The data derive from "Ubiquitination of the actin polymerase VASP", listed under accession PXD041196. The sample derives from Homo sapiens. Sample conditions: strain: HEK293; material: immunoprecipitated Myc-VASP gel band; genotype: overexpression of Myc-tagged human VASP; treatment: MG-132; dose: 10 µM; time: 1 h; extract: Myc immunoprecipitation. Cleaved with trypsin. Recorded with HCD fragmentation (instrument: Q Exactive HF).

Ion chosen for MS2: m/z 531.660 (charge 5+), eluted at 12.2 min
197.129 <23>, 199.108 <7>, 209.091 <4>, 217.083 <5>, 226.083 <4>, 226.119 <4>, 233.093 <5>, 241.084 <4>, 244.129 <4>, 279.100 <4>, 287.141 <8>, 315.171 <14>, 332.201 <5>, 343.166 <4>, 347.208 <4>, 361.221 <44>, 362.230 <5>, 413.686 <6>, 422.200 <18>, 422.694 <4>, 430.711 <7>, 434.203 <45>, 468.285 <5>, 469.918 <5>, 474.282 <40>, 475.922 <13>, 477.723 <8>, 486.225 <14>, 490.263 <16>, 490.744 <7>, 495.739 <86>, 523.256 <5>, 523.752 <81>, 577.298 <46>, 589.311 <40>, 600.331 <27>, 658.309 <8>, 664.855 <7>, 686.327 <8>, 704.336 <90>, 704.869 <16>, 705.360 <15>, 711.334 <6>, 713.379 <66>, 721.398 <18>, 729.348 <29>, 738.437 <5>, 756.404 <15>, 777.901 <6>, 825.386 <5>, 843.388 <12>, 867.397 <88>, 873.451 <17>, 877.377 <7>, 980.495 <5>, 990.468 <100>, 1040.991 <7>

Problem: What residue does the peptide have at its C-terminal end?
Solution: Residue: arginine (R).

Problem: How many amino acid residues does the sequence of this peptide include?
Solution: Length: 24 residues.

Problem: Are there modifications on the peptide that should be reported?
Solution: No, nothing to report.

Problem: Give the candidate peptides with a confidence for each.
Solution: TPKDESANQEEPEARVPAQSESVR, 99%

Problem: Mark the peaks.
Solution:
- internal VP, 197.129
- b2+, 199.108
- internal ES, 217.083
- internal KD, 244.129
- y3+, 361.221
- b8-NH3++, 413.686
- b8++, 422.200
- y13+++, 475.922
- b9++, 486.225
- y4+, 490.263
- y5+, 577.298
- y11++, 600.331
- b6+, 658.309
- y12++, 664.855
- y13-NH3++, 704.869
- y6+, 705.360
- b7-H2O+, 711.334
- y13++, 713.379
- b7+, 729.348
- y14++, 777.901
- b8-H2O+, 825.386
- b8+, 843.388
- y8+, 873.451
- y18-NH3++, 990.468

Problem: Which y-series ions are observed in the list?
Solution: y3, y4, y5, y6, y8, y11, y12, y13 and y14.

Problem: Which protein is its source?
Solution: Vasodilator-stimulated phosphoprotein (VASP, P50552), residues 284 to 307.

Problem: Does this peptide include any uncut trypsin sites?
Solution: Cleavage was missed after K3 and R15, for a total of 2.